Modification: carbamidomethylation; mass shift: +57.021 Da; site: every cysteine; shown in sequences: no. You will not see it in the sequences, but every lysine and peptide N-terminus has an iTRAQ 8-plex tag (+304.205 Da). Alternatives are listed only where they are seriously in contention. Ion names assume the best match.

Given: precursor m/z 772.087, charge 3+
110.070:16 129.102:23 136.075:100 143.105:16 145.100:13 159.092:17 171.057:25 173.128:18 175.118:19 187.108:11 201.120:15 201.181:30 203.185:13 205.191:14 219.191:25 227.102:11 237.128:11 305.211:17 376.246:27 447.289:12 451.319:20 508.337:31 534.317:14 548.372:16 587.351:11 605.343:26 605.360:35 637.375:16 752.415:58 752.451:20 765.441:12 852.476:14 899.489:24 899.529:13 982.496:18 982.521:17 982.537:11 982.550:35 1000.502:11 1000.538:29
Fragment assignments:
y1 +K: 451.319
y2 +G: 508.337
y3 +E: 637.375
y4 +Q: 765.441
y5 +S: 852.476
b1 +A: 376.246
b2 +A: 447.289
b3 +S: 534.317
b4 +A: 605.360
b5 +F: 752.415
b6 +F: 899.489
b7 +T: 1000.538
b4-H2O: 587.351
b7-H2O: 982.537
int. VS: 187.108
Imm-Y: 136.075
tag ion: 305.211
Top candidate: AASAFFTYVSLSQEGK (prob. 99%)
Mods: only the fixed ones | Formula: C92[13C]14H164N24[15N]2O31 | Calculated mass: 2313.2466 Da | Matched intensity: 51% | Backbone bonds with an ion: 12 of 15 | Protein: HotDog ACOT-type domain-containing protein (ACOT7, A0ABI8AFG7) | Protein positions: 364-379 | Species: Felis catus | Measured neutral mass: 2313.239 Da | Stretches of unproven order: Y8-L11

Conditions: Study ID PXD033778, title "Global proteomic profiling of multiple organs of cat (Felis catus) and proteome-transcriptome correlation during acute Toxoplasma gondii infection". Sample species: Felis catus. Experimental condition: time: 7 days post-infection. Proteins were subjected to digestion with trypsin. The spectra were recorded on TripleTOF 5600.